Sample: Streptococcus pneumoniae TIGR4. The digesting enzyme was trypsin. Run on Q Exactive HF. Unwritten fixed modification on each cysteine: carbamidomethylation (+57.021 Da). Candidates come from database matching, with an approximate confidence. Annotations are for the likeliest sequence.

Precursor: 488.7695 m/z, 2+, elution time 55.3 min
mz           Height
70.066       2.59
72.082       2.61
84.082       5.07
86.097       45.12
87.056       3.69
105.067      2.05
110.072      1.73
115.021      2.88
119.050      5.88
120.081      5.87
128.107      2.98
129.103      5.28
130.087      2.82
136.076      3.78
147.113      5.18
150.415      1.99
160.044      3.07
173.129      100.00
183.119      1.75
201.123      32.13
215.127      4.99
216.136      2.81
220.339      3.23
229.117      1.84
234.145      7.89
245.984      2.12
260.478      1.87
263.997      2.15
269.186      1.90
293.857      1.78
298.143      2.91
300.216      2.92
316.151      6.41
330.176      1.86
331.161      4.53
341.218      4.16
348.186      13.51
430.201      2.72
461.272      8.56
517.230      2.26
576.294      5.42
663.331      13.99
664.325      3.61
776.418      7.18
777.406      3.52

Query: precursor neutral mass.
975.524 Da, calculated as (m/z − 1.00728) × 2.

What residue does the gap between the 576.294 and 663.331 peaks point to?
A gap of 87.037 fits serine (S), residue mass 87.032.

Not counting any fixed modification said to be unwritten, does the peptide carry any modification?
None to report.

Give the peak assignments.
{"147.113": "y_1 +K", "234.145": "y_2 +S", "348.186": "y_3 +N", "461.272": "y_4 +I", "576.294": "y_5 +D", "663.331": "y_6 +S", "776.418": "y_7 +L", "201.123": "b_2 +SL", "129.103": "y_1-H2O", "130.087": "y_1-NH3", "216.136": "y_2-H2O", "330.176": "y_3-H2O", "331.161": "y_3-NH3", "173.129": "a_2", "229.117": "int DI", "316.151": "int LSD", "84.082": "Imm-K-NH3", "86.097": "Imm-L/I", "87.056": "Imm-N"}

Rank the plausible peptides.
{"SLLSDINSK": "high, 99%"}

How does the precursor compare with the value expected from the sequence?
Since the calculated m/z is 488.7691, the error works out to +0.8 ppm.